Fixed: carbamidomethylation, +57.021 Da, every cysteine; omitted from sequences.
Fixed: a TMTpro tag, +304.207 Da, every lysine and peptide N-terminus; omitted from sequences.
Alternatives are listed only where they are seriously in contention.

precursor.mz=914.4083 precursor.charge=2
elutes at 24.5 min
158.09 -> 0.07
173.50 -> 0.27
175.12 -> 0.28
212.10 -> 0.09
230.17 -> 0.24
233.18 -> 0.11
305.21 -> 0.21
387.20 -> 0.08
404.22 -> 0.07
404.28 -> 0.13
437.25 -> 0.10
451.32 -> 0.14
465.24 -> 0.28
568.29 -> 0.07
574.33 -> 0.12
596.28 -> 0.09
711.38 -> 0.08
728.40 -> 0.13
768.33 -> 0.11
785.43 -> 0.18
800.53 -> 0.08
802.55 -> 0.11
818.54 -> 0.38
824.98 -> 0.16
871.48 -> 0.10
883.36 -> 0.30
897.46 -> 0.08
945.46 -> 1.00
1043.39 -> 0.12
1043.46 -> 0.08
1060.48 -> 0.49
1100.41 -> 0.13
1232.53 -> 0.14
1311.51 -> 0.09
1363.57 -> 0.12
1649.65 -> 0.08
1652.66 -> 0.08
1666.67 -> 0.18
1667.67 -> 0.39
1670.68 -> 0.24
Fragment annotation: y(1) +R (175.12), y(3) +QT (404.22), y(5) +GI (574.33), y(7) +PG (728.40), y(8) +G (785.43), y(9) +C (945.46), y(10) +D (1060.48), y(12) +GD (1232.53), y(13) +M (1363.57), b(1) +C (465.24), b(2) +M (596.28), b(4) +GD (768.33), b(5) +D (883.36), b(6) +C (1043.39), b(7) +G (1100.41), b(10) +PGG (1311.51), y(1)-NH3 (158.09), y(3)-NH3 (387.20), y(7)-NH3 (711.38), y(10)-NH3 (1043.46), a(1) (437.25), a(2) (568.29), int GPG (212.10), whole tag (305.21)
Candidate peptides:
1. CMGDDCGPGGIQTR (0.99)
Molecular formula: C65[13C]7H119N21[15N]2O26S3 | Intensity explained: 61% | Backbone bonds with an ion: 10 of 13 | Protein match: Thrombospondin type-1 domain-containing protein 7A (Thsd7a, F1MA97) | Position in protein: 58-71

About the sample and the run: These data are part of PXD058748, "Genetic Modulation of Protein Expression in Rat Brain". This one is from Rattus norvegicus. Conditions of this sample: material: whole brain. Digestion was done with trypsin. Tandem mass spectra were obtained on Orbitrap Fusion by means of HCD fragmentation.